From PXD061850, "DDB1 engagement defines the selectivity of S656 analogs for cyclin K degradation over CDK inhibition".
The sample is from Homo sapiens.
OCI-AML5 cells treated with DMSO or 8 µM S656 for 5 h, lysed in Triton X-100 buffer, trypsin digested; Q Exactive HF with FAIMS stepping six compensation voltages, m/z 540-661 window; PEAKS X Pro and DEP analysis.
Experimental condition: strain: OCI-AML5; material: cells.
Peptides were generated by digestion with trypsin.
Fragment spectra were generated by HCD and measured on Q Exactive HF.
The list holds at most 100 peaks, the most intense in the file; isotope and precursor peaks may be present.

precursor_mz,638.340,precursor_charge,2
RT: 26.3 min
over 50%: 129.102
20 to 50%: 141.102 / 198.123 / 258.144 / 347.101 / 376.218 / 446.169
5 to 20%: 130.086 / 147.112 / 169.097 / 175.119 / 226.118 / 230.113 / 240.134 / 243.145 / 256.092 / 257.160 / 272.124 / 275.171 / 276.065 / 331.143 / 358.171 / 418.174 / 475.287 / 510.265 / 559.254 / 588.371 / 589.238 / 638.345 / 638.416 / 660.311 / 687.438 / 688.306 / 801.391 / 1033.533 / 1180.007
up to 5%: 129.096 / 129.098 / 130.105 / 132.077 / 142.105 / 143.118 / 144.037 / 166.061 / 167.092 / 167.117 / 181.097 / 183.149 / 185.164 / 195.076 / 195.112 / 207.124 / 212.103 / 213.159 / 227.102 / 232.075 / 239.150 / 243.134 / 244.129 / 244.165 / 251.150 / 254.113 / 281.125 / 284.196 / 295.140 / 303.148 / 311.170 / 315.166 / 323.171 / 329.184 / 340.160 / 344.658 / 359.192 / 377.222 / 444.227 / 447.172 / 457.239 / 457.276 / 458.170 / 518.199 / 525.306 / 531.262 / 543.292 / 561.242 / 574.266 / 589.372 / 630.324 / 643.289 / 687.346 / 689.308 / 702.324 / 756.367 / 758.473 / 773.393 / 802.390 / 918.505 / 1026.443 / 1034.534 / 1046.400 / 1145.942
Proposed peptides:
1. (cam)-GKDC(cam)AVIVTQK	favoured, 70%
Peak identities: 129.102 -> y1-H2O | 130.086 -> y1-NH3 | 130.105 -> y1-H2O isotope | 147.112 -> y1 | 226.118 -> b2-NH3 | 243.145 -> b2 | 257.160 -> y2-H2O | 258.144 -> y2-NH3 | 275.171 -> y2 | 284.196 -> internal-AVI | 311.170 -> internal-VTQ-H2O | 329.184 -> internal-VTQ | 331.143 -> internal-C(cam)AV | 340.160 -> b3-H2O | 344.658 -> b6++ | 347.101 -> internal-DC(cam)A | 358.171 -> b3 | 359.192 -> y3-NH3 | 376.218 -> y3 | 377.222 -> y3 isotope | 444.227 -> internal-C(cam)AVI | 446.169 -> internal-DC(cam)AV | 447.172 -> internal-DC(cam)AV isotope | 457.276 -> y4-H2O | 475.287 -> y4 | 518.199 -> b4 | 561.242 -> a5 | 588.371 -> y5 | 589.238 -> b5 | 589.372 -> y5 isotope | 660.311 -> a6 | 687.438 -> y6 | 688.306 -> b6 | 689.308 -> b6 isotope | 758.473 -> y7 | 773.393 -> a7 | 801.391 -> b7 | 802.390 -> b7 isotope | 918.505 -> y8 | 1033.533 -> y9 | 1034.534 -> y9 isotope